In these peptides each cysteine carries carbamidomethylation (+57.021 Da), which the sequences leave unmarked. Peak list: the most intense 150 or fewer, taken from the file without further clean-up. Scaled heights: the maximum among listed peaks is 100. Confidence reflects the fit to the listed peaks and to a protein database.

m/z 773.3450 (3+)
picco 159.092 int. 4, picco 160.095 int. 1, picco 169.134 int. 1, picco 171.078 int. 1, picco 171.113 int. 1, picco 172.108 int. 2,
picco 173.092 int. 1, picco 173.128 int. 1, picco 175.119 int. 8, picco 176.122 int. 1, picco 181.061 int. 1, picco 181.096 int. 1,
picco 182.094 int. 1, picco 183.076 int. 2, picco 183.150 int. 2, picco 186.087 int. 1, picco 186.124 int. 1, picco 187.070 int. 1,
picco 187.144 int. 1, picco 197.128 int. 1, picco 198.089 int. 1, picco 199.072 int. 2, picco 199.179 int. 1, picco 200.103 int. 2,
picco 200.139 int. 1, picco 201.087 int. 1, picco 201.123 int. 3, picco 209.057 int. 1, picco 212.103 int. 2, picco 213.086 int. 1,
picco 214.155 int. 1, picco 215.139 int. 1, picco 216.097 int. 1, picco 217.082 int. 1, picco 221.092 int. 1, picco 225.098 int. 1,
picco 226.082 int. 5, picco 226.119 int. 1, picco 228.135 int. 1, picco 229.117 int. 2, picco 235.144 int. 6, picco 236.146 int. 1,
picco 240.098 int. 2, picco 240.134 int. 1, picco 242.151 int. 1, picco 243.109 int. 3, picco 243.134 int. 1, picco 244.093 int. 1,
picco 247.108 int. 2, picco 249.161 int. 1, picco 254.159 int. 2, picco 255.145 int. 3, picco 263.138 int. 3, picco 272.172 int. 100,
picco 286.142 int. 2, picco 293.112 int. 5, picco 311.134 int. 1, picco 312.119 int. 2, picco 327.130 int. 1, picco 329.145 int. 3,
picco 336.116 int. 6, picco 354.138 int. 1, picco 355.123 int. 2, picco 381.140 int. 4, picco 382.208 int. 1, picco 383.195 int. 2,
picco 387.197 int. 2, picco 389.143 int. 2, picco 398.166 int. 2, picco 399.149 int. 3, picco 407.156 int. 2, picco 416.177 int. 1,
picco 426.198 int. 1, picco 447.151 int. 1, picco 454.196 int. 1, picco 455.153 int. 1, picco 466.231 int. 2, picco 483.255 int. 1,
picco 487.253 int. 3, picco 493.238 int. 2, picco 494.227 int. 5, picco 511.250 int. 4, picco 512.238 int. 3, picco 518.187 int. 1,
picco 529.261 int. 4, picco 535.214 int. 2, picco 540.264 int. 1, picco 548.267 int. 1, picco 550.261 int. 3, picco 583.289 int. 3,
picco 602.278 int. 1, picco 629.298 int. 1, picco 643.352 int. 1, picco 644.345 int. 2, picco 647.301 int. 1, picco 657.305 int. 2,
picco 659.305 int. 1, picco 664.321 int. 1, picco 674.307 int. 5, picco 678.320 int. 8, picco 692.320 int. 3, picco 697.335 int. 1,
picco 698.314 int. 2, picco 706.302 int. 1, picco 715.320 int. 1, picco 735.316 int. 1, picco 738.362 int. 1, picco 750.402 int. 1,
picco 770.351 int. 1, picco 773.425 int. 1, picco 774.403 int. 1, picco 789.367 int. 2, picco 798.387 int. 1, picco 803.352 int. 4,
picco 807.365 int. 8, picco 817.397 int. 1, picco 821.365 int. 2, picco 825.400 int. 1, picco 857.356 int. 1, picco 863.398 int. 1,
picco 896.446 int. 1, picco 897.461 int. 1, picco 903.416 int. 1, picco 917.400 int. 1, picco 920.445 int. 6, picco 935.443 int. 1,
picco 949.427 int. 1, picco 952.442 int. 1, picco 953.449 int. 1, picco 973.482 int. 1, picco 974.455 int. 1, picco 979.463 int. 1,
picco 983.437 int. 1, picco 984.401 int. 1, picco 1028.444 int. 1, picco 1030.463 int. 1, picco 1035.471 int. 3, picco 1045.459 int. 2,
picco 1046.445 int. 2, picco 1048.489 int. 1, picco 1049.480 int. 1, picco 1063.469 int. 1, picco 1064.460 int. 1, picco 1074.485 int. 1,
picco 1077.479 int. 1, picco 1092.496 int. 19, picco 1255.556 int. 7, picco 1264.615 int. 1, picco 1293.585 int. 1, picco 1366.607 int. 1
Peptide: QAESLYENQYGDLEQYDPR
Certainty: 99%
Other candidates: none close
Modified residues: none
Calculated mass: 2317.0135 Da
Precursor error: -0.1 ppm
Explained intensity: 72%
Backbone bonds with an ion: 16 of 18
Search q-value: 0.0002
Protein: CipC protein (BJF96_g9364, A0AA44W9M4)
Protein's organism: Verticillium dahliae
Peaks accounted for: 175.119 is y1, 272.172 is y2, 387.197 is y3, 550.261 is y4, 678.320 is y5, 807.365 is y6, 920.445 is y7, 1035.471 is y8, 1092.496 is y9, 1255.556 is y10, 200.103 is b2, 329.145 is b3, 416.177 is b4, 529.261 is b5, 692.320 is b6, 821.365 is b7, 1063.469 is b9, 254.159 is y2-H2O, 255.145 is y2-NH3, 903.416 is y7-NH3, 1074.485 is y9-H2O, 182.094 is b2-H2O, 183.076 is b2-NH3, 311.134 is b3-H2O, 312.119 is b3-NH3, 398.166 is b4-H2O, 399.149 is b4-NH3, 511.250 is b5-H2O, 512.238 is b5-NH3, 674.307 is b6-H2O, 803.352 is b7-H2O, 917.400 is b8-H2O, 1045.459 is b9-H2O, 1046.445 is b9-NH3, 172.108 is a2, 173.092 is int AE-CO, 173.128 is int SL-CO, 199.072 is int ES-H2O, 201.087 is int AE, 201.123 is int SL, 213.086 is int DP, 215.139 is int LE-CO, 216.097 is int EN-CO, 217.082 is int ES, 221.092 is int YG, 226.082 is int EN-H2O, 229.117 is int DL, 243.109 is int NQ, 243.134 is int LE, 244.093 is int EN, 286.142 is int GDL, 293.112 is int YE, 336.116 is int YGD, 389.143 is int YEN-H2O, 407.156 is int YEN, 535.214 is int YENQ, 176.122 is y1 iso1

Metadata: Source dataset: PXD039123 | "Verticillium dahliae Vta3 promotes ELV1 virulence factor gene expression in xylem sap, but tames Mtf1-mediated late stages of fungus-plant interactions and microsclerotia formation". The specimen is from Verticillium dahliae JR2. Experimental condition: strain: JR2; material: mycelium; medium: potato dextrose medium; time: 5 days growth; extract: GFP-Trap pull-down eluate. Protease for the digest: trypsin. Instrument = Q Exactive HF. Fragment m/z values are singly charged equivalents where a charge could be assigned, and as recorded otherwise.